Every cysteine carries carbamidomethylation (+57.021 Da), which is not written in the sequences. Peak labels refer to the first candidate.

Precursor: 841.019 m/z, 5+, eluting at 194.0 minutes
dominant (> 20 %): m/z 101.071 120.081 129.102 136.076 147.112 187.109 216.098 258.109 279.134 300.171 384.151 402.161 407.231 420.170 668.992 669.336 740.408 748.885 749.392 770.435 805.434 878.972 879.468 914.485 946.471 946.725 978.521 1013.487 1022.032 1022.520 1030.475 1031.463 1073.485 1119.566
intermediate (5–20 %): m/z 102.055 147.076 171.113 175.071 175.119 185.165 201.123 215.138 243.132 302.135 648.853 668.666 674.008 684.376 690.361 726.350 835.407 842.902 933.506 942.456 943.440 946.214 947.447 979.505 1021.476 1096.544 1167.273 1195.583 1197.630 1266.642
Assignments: y2+ +PY at 279.134; y3+ +K at 407.231; y6+ +PHV at 740.408; y10+ at 1197.630; y11++ +V at 648.853; y12++ +A at 684.376; y13++ +E at 748.885; y14++ +L at 805.434; y15++ +F at 878.972; y16++ +A at 914.485; y17++ +Q at 978.521; y18++ +S at 1022.032; b2+ +SS at 175.071; b5+ +TGS at 420.170; b20++ at 1030.475; b3-H2O+ at 258.109; b5-H2O+ at 402.161; b17-NH3++ at 835.407; b20-H2O++ at 1021.476; a2+ at 147.076; internal-AV at 171.113; internal-VS at 187.109; internal-LE-CO at 215.138; internal-SQ at 216.098; internal-LE at 243.132; internal-DVS at 302.135; immonium Q at 101.071; immonium E at 102.055; immonium F at 120.081; immonium Y at 136.076; y13++ iso1 at 749.392; y15++ iso1 at 879.468
Sequence: SSTGSPTSPLNAEKLESEEDVSQAFLEAVAEEKPHVKPY
Probability: 0.90
Other possibilities: none in contention
Share of listed intensity explained: 57%; From protein: Myosin light chain kinase, smooth muscle (MYLK, Q15746); Position in protein: 1772-1810; Protein's organism: Homo sapiens

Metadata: The analysed material came from Homo sapiens. Conditions of this sample: material: FFPE prostate tissue; method: super-SILAC spike-in, SAX fractionation, Q Exactive. Fragmentation: HCD.